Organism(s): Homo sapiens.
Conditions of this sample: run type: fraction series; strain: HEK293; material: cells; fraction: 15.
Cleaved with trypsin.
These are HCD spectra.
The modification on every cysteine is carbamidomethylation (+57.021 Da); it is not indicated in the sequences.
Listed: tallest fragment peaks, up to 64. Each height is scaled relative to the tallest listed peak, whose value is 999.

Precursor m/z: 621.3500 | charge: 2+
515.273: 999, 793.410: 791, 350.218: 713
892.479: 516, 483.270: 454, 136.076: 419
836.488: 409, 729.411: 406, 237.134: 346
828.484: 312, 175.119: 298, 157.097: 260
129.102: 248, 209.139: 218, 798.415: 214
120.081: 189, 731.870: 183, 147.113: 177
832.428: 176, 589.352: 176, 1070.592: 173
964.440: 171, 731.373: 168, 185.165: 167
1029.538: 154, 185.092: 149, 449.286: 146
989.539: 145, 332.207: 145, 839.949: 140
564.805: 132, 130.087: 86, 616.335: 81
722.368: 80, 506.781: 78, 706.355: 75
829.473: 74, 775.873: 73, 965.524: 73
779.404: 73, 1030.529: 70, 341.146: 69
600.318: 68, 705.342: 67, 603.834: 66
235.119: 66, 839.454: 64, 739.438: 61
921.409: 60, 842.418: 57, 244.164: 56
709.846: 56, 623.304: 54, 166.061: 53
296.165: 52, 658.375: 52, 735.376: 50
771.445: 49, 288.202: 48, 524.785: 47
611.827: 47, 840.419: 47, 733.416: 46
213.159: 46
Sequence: LVHVAVEM(ox)SLK
Certainty: 99%
Could also be: none
Modified residues: oxidation on M8
Elemental formula: C55H96N14O16S
Calculated mass: 1240.6849 Da
Intensity explained: 53%
Protein match: ATP-dependent RNA helicase DDX54 (DDX54, Q8TDD1)
Protein positions: 227-237
Taxon: Homo sapiens
Neutral mass: 1240.685 Da
Order taken from the database: E7-L10
Fragment annotation: 129.102 y1-H2O | 130.087 y1-NH3 | 147.113 y1 | 185.165 a2 | 213.159 b2 | 332.207 b3-H2O | 350.218 b3 | 449.286 b4 | 483.270 y9-CH4SO++ | 515.273 y9++ | 564.805 y10++ | 589.352 precursor-CH4SO++ | 623.304 y5 | 658.375 y6-CH4SO | 705.342 y6-NH3 | 722.368 y6 | 729.411 y7-CH4SO | 793.410 y7 | 828.484 y8-CH4SO | 892.479 y8 | 1029.538 y9